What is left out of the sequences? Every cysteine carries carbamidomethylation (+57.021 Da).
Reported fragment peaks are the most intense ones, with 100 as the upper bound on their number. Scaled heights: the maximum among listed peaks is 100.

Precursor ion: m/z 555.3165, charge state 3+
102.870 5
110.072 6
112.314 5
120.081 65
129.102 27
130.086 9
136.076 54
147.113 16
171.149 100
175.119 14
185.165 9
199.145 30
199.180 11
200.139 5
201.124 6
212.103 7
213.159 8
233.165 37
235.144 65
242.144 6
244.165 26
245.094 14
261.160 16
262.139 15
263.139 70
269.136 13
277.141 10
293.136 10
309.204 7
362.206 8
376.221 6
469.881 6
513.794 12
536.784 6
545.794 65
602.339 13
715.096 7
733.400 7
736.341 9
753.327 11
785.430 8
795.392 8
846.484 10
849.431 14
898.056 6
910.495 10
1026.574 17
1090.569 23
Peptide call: VVYVLPM[+15.9949]LTIKEDK
Posterior probability: 99%
Alternatives: none
Elemental formula: C77H130N16O22S; Cleavages seen: 8 of 13; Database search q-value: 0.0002
Peaks accounted for: 129.102 y1-H2O+ | 130.086 y1-NH3+ | 136.076 immonium Y | 147.113 y1+ | 171.149 a2+ | 199.145 b2+ | 262.139 y2+ | 362.206 b3+ | 376.221 internal YVL | 513.794 y9-CH4SO++ | 536.784 y9-H2O++ | 545.794 y9++ | 602.339 y10++ | 733.400 y6+ | 846.484 y7+ | 1090.569 y9+

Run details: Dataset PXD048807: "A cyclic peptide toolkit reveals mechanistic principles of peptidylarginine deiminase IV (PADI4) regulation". Taxonomy: Mus musculus. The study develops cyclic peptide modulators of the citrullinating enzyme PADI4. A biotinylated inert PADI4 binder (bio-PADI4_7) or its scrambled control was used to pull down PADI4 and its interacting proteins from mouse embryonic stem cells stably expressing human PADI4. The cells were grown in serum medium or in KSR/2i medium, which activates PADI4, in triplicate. Sample details: strain: E14 mouse embryonic stem cells; material: cell lysate; genotype: stable expression of human PADI4; extract: cyclic peptide pull-down. Proteolysis was carried out with trypsin. Mass spectrometer Q Exactive, fragmentation HCD.